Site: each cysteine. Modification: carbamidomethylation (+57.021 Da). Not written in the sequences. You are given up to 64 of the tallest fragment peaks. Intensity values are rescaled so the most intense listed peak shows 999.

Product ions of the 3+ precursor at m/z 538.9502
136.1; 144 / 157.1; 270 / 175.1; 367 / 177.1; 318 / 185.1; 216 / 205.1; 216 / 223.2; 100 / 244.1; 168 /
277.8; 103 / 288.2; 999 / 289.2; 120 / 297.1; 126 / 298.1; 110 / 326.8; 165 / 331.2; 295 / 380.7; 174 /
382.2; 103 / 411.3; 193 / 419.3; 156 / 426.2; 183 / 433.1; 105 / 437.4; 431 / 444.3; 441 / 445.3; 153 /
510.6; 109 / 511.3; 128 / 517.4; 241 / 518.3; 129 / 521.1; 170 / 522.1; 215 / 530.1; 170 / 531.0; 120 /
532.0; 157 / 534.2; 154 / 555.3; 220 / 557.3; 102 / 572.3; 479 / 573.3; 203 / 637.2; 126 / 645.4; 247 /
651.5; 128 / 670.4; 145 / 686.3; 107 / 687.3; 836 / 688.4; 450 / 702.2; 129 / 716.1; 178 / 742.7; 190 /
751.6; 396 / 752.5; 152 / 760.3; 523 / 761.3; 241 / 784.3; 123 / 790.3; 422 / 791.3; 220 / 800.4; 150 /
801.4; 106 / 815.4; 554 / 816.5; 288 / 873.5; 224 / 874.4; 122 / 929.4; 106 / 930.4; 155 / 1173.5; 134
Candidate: IAEKDEEIDQLK[Formyl]R
Confidence: tentative
Alternatives: IAEKDEELDQLK[Formyl]R, tentative
Ions assigned under the best match: 175.1: y1+ +R | 331.2: y2+ +K[Formyl] | 444.3: y3+ +L | 572.3: y4+ +Q | 687.3: y5+ +D | 800.4: y6+ +I | 929.4: y7+ +E | 530.1: y8++ +E | 1173.5: y9+ +D | 651.5: y10++ +K | 716.1: y11++ +E | 751.6: y12++ +A | 185.1: b2+ +IA | 557.3: b5+ +EKD | 686.3: b6+ +E | 815.4: b7+ +E | 522.1: b9++ +ID | 670.4: y5-NH3+ | 157.1: a2+ or y1-H2O+ | 445.3: y3+ iso1 | 573.3: y4+ iso1 | 688.4: y5+ iso1 | 816.5: b7+ iso1

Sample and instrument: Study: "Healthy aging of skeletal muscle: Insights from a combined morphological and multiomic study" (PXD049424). The sample was taken from Homo sapiens. Conditions of this sample: material: skeletal muscle biopsy; clinical group: healthy (no neuromuscular disorder); extract: whole tissue protein lysate, tryptic digest. The proteins were cleaved with trypsin. The measurements used Orbitrap Fusion Lumos as the mass spectrometer and HCD for fragmentation. Fragment masses are of low resolution, good to about 0.5 m/z.